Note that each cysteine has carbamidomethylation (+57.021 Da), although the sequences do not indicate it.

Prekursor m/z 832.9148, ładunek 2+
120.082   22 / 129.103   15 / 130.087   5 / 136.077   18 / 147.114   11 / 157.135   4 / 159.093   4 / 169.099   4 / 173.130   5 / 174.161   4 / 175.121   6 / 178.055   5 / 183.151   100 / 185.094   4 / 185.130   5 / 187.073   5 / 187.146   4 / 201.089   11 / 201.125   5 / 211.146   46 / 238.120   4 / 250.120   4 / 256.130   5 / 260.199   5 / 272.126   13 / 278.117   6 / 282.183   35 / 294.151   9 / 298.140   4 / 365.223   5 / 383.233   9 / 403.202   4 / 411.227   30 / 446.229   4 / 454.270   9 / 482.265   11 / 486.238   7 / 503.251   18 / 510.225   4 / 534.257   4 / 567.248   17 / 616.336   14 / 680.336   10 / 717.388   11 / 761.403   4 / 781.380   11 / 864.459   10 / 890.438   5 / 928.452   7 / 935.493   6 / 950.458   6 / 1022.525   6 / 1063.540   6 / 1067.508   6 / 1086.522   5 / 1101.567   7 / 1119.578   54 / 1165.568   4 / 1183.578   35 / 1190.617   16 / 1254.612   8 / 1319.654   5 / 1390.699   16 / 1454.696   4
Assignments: 120.082 F immonium | 129.103 y1-H2O | 130.087 y1-NH3 | 147.114 y1 | 157.135 internal IA-CO | 169.099 internal AP | 183.151 a2 | 185.094 internal PS | 185.130 internal IA | 201.089 internal AE | 211.146 b2 | 238.120 internal APS-H2O | 256.130 internal APS | 272.126 internal AEA | 282.183 b3 | 294.151 y2 | 298.140 internal EAP | 383.233 a4 | 403.202 internal PSAF | 411.227 b4 | 446.229 y4-CH4SO | 454.270 a5 | 482.265 b5 | 503.251 y5-CH4SO | 510.225 y4 | 567.248 y5 | 616.336 y6-CH4SO | 680.336 y6 | 717.388 y7-CH4SO | 781.380 y7 | 864.459 y8-CH4SO | 928.452 y8 | 935.493 y9-CH4SO | 1022.525 y10-CH4SO | 1086.522 y10 | 1119.578 y11-CH4SO | 1165.568 y11-H2O | 1183.578 y11 | 1190.617 y12-CH4SO | 1254.612 y12 | 1319.654 y13-CH4SO | 1390.699 y14-CH4SO | 1454.696 y14
Interpretation: PIAEAPSAFTLGSEM(ox)K
Assignment confidence: 0.99
PTMs: oxidation on M15
Monoisotopic mass: 1663.8127 Da
Precursor mass error: +1.4 ppm
Matched intensity: 84%
Measured neutral mass: 1663.815 Da
Order not shown by the fragments: P1-I2, S7-A8, S13-E14

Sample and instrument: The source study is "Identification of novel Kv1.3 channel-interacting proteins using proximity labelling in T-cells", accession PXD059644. Sampled organism(s): Homo sapiens. Proximity-labelling proteomics to find proteins interacting with the Kv1.3 potassium channel in Jurkat T cells. TurboID was fused to the N or C terminus of Kv1.3, or to a C-terminal fusion lacking the PDZ-binding motif, and stably expressed. Biotinylated proteins (streptavidin pull-down) and whole-cell proteomes were compared with untransduced control cells (n=3 per group). Recorded for this sample: strain: Jurkat clone E6-1; material: cells; medium: RPMI-1640 with 10% FBS. Enzymatic digestion was performed using trypsin. Run on Q Exactive. The software merged each recognised isotope cluster into one peak at charge 1.